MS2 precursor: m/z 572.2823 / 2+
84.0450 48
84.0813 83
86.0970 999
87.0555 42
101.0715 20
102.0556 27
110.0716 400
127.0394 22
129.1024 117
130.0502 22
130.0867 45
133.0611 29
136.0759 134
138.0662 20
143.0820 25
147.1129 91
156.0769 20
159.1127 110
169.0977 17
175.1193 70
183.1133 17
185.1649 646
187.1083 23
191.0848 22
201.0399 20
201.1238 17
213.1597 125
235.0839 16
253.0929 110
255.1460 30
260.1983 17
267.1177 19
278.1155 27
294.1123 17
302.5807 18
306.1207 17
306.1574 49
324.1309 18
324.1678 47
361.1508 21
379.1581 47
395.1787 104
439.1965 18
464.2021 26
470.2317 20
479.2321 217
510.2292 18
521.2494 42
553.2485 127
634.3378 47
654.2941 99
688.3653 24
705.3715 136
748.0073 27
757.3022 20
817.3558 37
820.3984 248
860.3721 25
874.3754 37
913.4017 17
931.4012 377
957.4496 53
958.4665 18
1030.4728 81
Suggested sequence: SVHDALC(+57.02)SVR
Estimated probability: 0.99
PTMs: carbamidomethylation on C7; Chemical formula: C46H78N16O16S; Calculated mass: 1142.5502 Da; Precursor error: -0.2 ppm; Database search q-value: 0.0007; Source protein: T-complex protein 1 subunit epsilon (PF3D7_0320300, O97282); Position in protein: 396-405; Taxon: Plasmodium falciparum; Residues the ladder does not order: S1-V2, C7-V9
Identified fragments: 86.0970 = imm L/I, 110.0716 = imm H, 820.3984 = y7, 479.2321 = y8 2+, 705.3715 = y6, 159.1127 = a2, 253.0929 = HD internal, 175.1193 = y1, 957.4496 = y8, 306.1574 = b3-H2O, 324.1678 = b3, 634.3378 = y5, 521.2494 = y4, 187.1083 = b2, 470.2317 = y8-H2O 2+, 439.1965 = b4, 510.2292 = b5, 324.1309 = HDA internal, 169.0977 = b2-H2O

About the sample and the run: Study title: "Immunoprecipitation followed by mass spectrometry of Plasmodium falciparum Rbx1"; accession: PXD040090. The sample comes from Plasmodium falciparum 3D7. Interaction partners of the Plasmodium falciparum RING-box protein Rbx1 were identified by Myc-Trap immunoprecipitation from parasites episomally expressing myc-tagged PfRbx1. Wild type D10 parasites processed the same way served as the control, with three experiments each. Parasite lysates (NP-40) immunoprecipitated with Myc-Trap beads; eluates stacked on SDS-PAGE, in-gel trypsin digestion; LC-MS/MS on Q Exactive HF with HCD fragmentation. Sample conditions: treatment: Myc-Trap immunoprecipitation; extract: anti-Myc immunoprecipitate eluate. Cleaved with trypsin. The measurements used Q Exactive HF as the mass spectrometer and HCD for fragmentation.